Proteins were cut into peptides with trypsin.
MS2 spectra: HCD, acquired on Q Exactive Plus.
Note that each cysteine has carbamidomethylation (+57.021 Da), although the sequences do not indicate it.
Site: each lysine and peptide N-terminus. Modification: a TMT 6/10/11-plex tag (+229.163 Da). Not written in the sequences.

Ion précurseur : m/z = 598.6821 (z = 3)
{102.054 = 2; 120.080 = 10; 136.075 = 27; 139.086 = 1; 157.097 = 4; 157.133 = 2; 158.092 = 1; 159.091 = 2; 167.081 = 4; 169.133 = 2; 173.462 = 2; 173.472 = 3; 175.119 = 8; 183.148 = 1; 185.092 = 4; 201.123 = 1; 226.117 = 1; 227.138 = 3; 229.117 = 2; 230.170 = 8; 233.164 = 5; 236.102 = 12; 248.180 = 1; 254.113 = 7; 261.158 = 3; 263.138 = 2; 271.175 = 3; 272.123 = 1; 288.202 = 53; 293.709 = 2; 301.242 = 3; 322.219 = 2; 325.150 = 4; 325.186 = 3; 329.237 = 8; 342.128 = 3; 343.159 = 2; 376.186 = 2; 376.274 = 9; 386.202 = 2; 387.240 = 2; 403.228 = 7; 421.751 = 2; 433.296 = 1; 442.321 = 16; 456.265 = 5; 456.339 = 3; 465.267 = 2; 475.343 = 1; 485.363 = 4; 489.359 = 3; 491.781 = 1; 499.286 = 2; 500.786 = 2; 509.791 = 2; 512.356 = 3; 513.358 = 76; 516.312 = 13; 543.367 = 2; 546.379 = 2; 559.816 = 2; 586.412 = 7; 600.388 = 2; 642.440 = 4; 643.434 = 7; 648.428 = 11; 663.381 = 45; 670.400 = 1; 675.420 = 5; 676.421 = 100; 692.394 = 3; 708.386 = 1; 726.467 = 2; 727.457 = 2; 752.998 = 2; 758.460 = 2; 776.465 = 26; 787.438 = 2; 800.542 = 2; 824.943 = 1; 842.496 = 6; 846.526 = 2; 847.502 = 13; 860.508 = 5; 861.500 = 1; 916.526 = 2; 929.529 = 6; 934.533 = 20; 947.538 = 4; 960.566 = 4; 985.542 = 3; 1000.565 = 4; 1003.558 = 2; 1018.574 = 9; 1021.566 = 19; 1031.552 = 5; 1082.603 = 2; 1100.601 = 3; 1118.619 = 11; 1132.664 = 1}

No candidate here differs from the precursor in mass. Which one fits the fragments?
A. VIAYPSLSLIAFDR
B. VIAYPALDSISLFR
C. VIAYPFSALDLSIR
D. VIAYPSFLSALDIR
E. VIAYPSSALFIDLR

The peptide is VIAYPSSALFIDLR (E). b and y ions matched: 10 for A, 8 for B, 9 for C, 13 for D and 18 for E.

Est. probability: 99%
Peak identities:
  120.080 immonium F
  136.075 immonium Y
  157.097 internal PS-CO
  158.092 y1-NH3
  167.081 internal PS-H2O
  175.119 y1
  185.092 internal PS
  201.123 internal ID-CO
  229.117 internal ID
  230.170 intact tag
  233.164 internal LF-CO
  254.113 internal PSS-H2O
  261.158 internal LF
  271.175 y2-NH3
  272.123 internal PSS
  288.202 y2
  301.242 a1
  329.237 b1
  343.159 internal PSSA
  376.186 internal FID
  386.202 y3-NH3
  403.228 y3
  442.321 b2
  485.363 a3
  499.286 y4-NH3
  513.358 b3
  516.312 y4
  559.816 y10++
  648.428 a4
  663.381 y5
  676.421 b4
  758.460 y6-H2O
  776.465 y6
  842.496 b6-H2O
  847.502 y7
  860.508 b6
  916.526 y8-H2O
  929.529 b7-H2O
  934.533 y8
  947.538 b7
  1000.565 b8-H2O
  1003.558 y9-H2O
  1018.574 b8
  1021.566 y9
  1100.601 y10-H2O
  1118.619 y10